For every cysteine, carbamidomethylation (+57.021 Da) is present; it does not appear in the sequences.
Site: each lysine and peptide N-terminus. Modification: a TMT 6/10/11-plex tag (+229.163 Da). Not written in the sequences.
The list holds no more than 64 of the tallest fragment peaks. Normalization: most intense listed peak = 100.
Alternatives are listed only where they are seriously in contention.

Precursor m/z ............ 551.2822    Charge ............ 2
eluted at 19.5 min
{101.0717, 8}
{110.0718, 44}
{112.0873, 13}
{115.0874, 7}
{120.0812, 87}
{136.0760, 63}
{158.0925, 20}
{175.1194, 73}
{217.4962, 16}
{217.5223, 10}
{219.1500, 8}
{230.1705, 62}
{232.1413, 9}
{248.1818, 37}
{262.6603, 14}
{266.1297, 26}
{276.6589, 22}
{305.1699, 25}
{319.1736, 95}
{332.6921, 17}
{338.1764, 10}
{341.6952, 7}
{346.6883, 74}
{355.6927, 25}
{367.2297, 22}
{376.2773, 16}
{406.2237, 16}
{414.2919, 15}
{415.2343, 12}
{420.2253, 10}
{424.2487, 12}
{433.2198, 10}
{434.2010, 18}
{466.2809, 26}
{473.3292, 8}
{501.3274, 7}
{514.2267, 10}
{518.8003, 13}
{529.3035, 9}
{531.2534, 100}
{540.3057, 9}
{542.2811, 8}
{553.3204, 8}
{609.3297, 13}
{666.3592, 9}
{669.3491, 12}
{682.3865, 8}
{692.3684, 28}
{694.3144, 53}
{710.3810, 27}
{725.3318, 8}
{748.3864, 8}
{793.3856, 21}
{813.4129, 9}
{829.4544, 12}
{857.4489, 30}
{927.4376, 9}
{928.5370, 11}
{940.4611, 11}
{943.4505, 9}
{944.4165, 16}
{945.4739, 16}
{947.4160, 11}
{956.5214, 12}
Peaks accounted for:
112.09  imm(R-NH3)
120.08  imm(F)
136.08  imm(Y)
158.09  y1-NH3
175.12  y1
230.17  whole tag
433.22  y4
540.31  b2
542.28  p-H2O 2+
669.35  b3
725.33  y6
813.41  b5
927.44  b6
Peptide matches: {"FYESGNR": "confident, 98%"}
Modifications: only the fixed ones
Formula: C46[13C]4H73N12[15N]O15
Precursor error: +4.1 ppm
Protein match: Acyl-coenzyme A thioesterase MBLAC2 (Mblac2, D4A249)
Protein positions: 23-29
Protein's organism: Rattus norvegicus
Neutral mass: 1100.550 Da
Looks chimeric with: HGQGTFVYPDGSR (3+), giving y3 319.17, y4 434.20, y5 531.25, b5 710.38, y7 793.39, b6 857.45, y8 940.46, b7 956.52

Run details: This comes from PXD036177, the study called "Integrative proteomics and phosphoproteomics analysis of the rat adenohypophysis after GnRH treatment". The sample was sourced from Rattus norvegicus. The enzyme used for digestion was trypsin. Setup: Q Exactive HF, HCD.